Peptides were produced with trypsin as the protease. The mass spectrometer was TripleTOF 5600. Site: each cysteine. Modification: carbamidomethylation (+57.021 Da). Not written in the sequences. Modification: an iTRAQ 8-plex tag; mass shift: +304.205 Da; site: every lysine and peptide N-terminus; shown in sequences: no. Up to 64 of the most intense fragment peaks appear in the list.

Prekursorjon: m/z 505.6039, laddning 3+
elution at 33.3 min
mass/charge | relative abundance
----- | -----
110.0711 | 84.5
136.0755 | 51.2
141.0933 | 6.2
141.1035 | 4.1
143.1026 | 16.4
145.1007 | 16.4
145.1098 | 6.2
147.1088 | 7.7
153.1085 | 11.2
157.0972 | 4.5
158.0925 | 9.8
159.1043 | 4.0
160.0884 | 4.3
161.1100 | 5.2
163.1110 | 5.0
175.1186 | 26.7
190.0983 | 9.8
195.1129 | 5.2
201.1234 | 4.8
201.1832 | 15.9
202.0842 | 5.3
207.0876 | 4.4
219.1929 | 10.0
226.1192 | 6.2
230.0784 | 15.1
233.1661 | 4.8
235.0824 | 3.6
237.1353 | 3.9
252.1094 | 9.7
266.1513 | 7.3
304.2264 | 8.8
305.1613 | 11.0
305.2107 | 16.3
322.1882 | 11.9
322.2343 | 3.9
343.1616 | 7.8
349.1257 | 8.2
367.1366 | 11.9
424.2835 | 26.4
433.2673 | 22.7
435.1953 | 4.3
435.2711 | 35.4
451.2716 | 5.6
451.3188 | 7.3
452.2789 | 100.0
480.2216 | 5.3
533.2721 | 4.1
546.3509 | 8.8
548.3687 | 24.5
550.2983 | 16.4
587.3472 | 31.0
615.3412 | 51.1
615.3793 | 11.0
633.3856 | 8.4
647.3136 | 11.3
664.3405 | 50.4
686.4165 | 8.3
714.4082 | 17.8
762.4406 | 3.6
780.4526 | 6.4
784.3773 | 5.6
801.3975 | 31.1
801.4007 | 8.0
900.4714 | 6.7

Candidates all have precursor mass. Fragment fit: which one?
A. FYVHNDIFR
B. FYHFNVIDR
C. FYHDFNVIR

Option A. A count of matched b and y ions gives 10 for A, 4 for B and 4 for C.

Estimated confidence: 0.99
Peak labels:
mz,ion
175.1186,y1
322.1882,y2
435.2711,y3
550.2983,y4
664.3405,y5
801.4007,y6
900.4714,y7
452.2789,b1
615.3412,b2
714.4082,b3
158.0925,y1-17
305.1613,y2-17
533.2721,y4-17
647.3136,y5-17
784.3773,y6-17
424.2835,a1
587.3472,a2
686.4165,a3
202.0842,int ND-28
230.0784,int ND
237.1353,int VH
252.1094,int HN
343.1616,int NDI
367.1366,int HND
480.2216,int HNDI
110.0711,H immonium
136.0755,Y immonium
305.2107,whole tag